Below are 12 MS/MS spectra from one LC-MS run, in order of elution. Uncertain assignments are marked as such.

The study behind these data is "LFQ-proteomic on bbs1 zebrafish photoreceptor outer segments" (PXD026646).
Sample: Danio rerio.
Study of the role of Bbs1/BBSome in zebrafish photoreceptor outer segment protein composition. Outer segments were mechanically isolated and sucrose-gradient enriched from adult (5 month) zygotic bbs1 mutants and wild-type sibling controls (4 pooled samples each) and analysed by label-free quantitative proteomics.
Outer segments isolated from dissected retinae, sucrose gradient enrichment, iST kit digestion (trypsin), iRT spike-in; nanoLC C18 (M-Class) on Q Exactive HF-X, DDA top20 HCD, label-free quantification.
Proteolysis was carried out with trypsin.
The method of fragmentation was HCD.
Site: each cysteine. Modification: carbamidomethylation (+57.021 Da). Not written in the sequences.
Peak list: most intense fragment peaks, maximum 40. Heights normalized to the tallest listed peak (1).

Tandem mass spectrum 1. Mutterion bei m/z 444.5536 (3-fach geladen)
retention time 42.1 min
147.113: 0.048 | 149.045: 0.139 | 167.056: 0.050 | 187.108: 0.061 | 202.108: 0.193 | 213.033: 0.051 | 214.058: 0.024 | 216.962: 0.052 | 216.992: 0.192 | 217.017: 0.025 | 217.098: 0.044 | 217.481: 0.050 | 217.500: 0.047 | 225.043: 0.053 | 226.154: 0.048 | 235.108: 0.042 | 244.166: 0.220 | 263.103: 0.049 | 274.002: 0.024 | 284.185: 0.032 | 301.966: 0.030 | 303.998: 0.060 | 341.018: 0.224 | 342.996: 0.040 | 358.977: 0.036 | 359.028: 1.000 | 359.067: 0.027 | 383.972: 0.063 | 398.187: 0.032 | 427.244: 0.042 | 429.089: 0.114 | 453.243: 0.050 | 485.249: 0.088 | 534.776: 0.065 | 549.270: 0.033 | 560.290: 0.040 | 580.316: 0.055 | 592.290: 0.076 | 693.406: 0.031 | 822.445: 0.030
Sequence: FDVM[Oxidation]ELHAQPK as its M+1 isotope 99%
Elemental formula: C59H91N15O18S
Fragment assignments:
| m/z | ion |
|---|---|
| 244.166 | y2+ |
| 485.249 | y8++ |
| 592.290 | y10++ |
| 534.776 | y9++ |
| 580.316 | y5+ |
| 453.243 | y8-CH4SO++ |
| 263.103 | b2+ |
| 147.113 | y1+ |
| 226.154 | y2-H2O+ |
| 235.108 | a2+ |
| 560.290 | y10-CH4SO++ |
| 693.406 | y6+ |
| 822.445 | y7+ |

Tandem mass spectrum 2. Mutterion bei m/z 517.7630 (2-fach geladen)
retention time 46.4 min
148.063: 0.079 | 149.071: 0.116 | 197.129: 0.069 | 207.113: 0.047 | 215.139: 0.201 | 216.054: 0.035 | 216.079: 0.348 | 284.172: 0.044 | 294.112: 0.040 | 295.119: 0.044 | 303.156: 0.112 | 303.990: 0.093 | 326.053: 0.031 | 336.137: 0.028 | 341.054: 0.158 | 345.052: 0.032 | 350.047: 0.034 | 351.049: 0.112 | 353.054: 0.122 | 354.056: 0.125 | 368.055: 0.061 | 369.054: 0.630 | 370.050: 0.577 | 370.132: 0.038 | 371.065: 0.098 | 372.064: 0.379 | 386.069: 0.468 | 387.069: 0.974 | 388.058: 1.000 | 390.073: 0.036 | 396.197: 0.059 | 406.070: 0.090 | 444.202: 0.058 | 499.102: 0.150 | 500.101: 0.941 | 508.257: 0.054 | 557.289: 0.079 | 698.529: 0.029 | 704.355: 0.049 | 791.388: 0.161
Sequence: EISFLCHK as its M+1 isotope 90%
Elemental formula: C46H72N12O13S
Fragment assignments:
| m/z | ion |
|---|---|
| 215.139 | a2+ |
| 791.388 | y6+ |
| 557.289 | y4+ |
| 396.197 | y6++ |
| 444.202 | y3+ |
| 508.257 | parent-H2O++ |
| 704.355 | y5+ |
| 284.172 | y2+ |

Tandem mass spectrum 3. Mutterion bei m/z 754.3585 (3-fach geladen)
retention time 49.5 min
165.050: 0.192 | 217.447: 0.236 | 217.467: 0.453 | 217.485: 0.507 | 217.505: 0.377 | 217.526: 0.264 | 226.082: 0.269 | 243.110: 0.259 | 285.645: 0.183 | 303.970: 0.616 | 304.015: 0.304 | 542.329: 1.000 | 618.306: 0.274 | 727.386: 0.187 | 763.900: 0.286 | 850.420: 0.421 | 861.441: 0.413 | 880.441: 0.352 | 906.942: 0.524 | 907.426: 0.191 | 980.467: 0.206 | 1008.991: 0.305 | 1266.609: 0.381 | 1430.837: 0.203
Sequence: ENGFNGDLTSGHAVTAEQVSAR as its M+1 isotope 60%; another sequence or form 40%
Fragment assignments:
| m/z | ion |
|---|---|
| 906.942 | y18++ |
| 861.441 | y8+ |
| 1008.991 | y20++ |
| 763.900 | y15++ |
| 226.082 | b2-H2O+ |
| 980.467 | y19++ |

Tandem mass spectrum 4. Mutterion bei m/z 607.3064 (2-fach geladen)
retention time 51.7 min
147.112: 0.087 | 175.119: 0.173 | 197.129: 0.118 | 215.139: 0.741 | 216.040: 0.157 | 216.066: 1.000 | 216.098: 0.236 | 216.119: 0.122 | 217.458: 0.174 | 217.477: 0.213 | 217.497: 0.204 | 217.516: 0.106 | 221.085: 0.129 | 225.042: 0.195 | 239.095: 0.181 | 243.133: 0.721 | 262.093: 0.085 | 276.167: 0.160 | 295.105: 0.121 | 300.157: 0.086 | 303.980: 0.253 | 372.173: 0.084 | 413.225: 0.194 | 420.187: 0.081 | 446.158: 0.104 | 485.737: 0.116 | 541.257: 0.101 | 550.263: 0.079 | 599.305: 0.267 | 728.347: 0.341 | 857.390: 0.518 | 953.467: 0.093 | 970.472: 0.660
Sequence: LELEEWHTR as its M+1 isotope 99%
Elemental formula: C54H81N15O17
Fragment assignments:
| m/z | ion |
|---|---|
| 215.139 | a2+ |
| 243.133 | b2+ |
| 970.472 | y7+ |
| 857.390 | y6+ |
| 728.347 | y5+ |
| 599.305 | y4+ |
| 413.225 | y3+ |
| 175.119 | y1+ |
| 276.167 | y2+ |
| 485.737 | y7++ |
| 541.257 | y8-H2O++ |
| 300.157 | y4++ |
| 372.173 | internal-ELE |
| 550.263 | y8++ |

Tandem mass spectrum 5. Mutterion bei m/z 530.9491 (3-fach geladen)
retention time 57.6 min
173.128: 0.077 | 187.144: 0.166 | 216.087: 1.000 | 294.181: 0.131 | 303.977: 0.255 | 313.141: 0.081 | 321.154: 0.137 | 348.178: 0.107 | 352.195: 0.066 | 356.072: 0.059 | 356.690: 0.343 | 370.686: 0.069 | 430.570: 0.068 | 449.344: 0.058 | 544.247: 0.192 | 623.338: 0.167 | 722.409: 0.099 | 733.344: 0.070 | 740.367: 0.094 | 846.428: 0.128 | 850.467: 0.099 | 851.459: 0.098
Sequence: SGDRQPVQVSIEFK as its M+1 isotope 90%
Elemental formula: C69H112N20O23
Fragment assignments:
| m/z | ion |
|---|---|
| 544.247 | b5+ |
| 623.338 | y5+ |
| 321.154 | b6++ |
| 294.181 | y2+ |
| 722.409 | y6+ |
| 850.467 | y7+ |
| 740.367 | b7+ |
| 370.686 | b7++ |

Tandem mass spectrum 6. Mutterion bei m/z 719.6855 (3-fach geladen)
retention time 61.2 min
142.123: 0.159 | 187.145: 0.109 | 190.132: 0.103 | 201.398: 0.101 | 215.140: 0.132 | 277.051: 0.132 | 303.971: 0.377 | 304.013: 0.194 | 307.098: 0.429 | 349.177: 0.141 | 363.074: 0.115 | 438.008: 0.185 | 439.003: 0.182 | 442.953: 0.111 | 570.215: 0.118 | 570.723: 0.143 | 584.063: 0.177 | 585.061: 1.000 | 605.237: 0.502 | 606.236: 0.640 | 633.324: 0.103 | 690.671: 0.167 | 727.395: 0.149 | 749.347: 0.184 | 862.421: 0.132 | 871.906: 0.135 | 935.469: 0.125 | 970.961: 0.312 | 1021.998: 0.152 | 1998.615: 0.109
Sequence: LTAQEAINHEWISGNAASDK as its M+2 isotope 85%; another sequence or form 15%
Elemental formula: C92H143N27O33
Fragment assignments:
| m/z | ion |
|---|---|
| 970.961 | y18++ |
| 749.347 | y8+ |
| 727.395 | b7+ |
| 349.177 | y3+ |
| 215.140 | b2+ |
| 862.421 | y9+ |
| 187.145 | a2+ |

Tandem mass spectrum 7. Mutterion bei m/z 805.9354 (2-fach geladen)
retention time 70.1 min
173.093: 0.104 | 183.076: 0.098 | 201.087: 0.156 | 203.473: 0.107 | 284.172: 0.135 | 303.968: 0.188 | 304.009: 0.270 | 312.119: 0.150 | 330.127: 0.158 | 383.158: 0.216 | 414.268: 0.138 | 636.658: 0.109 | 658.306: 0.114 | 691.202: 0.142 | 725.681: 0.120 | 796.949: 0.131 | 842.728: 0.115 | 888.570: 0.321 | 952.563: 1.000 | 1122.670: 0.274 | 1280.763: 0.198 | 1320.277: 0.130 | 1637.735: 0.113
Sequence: EAEASGLPLM[Oxidation]VIVHK as its M+1 isotope 90%
Elemental formula: C71H120N18O22S
Fragment assignments:
| m/z | ion |
|---|---|
| 952.563 | y8+ |
| 888.570 | y8-CH4SO+ |
| 1122.670 | y10+ |
| 383.158 | b4-H2O+ |
| 330.127 | b3+ |
| 201.087 | b2+ |
| 312.119 | b3-H2O+ |
| 284.172 | y2+ |
| 658.306 | b7+ |
| 173.093 | a2+ |
| 183.076 | b2-H2O+ |

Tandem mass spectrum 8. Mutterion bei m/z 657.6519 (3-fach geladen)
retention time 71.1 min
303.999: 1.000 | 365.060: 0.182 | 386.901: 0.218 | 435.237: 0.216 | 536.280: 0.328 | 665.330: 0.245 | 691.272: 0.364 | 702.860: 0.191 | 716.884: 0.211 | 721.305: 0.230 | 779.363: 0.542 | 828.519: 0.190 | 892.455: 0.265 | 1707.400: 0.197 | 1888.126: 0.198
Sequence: AGTGAYM[Oxidation]APEILNETPYR as its M+1 isotope 90%
Elemental formula: C86H132N22O29S
Fragment assignments:
| m/z | ion |
|---|---|
| 779.363 | y6+ |
| 536.280 | y4+ |
| 892.455 | y7+ |
| 665.330 | y5+ |
| 721.305 | b8-H2O+ |
| 435.237 | y3+ |

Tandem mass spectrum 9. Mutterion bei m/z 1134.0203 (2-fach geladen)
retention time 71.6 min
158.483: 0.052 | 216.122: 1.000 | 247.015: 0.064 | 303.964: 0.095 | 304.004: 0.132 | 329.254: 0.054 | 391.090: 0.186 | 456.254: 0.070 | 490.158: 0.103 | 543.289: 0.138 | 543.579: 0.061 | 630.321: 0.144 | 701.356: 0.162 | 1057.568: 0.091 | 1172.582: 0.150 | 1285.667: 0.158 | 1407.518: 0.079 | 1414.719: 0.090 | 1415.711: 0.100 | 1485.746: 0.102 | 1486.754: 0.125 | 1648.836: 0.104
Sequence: DCDVQYAELDTAALASSPSPR as its M+1 isotope 99%
Elemental formula: C94H148N26O37S
Fragment assignments:
| m/z | ion |
|---|---|
| 391.090 | b3+ |
| 701.356 | y7+ |
| 1285.667 | y13+ |
| 1172.582 | y12+ |
| 630.321 | y6+ |
| 543.289 | y5+ |
| 1486.754 | y15+ M+1 |
| 1648.836 | y16+ |
| 490.158 | b4+ |
| 1485.746 | y15+ |
| 1415.711 | y14+ M+1 |
| 1057.568 | y11+ |
| 1414.719 | y14+ |
| 456.254 | y4+ |

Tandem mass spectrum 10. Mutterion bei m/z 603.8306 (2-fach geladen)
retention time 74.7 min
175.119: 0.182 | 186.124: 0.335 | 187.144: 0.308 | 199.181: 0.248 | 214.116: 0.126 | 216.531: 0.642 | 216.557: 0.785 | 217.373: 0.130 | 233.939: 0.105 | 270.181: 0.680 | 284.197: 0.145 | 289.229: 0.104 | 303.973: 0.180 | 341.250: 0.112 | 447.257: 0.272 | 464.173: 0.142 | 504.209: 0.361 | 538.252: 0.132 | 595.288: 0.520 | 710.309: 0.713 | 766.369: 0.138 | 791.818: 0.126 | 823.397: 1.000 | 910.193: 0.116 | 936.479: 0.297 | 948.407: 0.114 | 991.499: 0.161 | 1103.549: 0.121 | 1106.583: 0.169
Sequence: VGLLLDYEAGR as its M+1 isotope 99%
Elemental formula: C54H88N14O17
Fragment assignments:
| m/z | ion |
|---|---|
| 823.397 | y7+ |
| 710.309 | y6+ |
| 270.181 | b3+ |
| 595.288 | y5+ |
| 936.479 | y8+ |
| 175.119 | y1+ |
| 1106.583 | y10+ |
| 284.197 | internal-GLL |

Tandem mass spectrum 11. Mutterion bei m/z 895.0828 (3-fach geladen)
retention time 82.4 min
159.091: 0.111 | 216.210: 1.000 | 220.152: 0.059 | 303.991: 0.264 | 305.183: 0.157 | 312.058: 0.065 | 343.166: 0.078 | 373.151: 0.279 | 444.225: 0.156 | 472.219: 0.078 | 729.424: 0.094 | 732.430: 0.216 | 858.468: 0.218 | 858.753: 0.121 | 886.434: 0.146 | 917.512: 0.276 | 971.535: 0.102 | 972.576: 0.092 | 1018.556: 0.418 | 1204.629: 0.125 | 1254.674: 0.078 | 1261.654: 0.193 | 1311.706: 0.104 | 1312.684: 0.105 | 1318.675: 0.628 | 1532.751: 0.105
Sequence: FVDDHDEAADQQGPDALEVDNLLR as its M+1 isotope 60%; another sequence or form 40%
Fragment assignments:
| m/z | ion |
|---|---|
| 858.468 | y7+ |
| 1311.706 | y12+ |
| 971.535 | y8+ |
| 729.424 | y6+ |
| 1254.674 | y11+ |

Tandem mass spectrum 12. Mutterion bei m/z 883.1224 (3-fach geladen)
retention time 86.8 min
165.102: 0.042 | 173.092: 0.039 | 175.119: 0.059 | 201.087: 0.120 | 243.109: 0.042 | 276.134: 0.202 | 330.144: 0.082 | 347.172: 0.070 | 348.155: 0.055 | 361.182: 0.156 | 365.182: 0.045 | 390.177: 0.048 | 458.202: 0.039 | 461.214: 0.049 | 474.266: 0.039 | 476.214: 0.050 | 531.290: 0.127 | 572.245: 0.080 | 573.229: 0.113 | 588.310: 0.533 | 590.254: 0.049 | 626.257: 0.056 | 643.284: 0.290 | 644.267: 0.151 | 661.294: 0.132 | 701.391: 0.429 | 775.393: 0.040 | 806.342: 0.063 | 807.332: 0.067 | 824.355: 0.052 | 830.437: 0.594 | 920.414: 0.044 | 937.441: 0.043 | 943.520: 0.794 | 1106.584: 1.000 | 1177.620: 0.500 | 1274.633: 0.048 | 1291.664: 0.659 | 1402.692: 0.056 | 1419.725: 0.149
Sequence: unidentified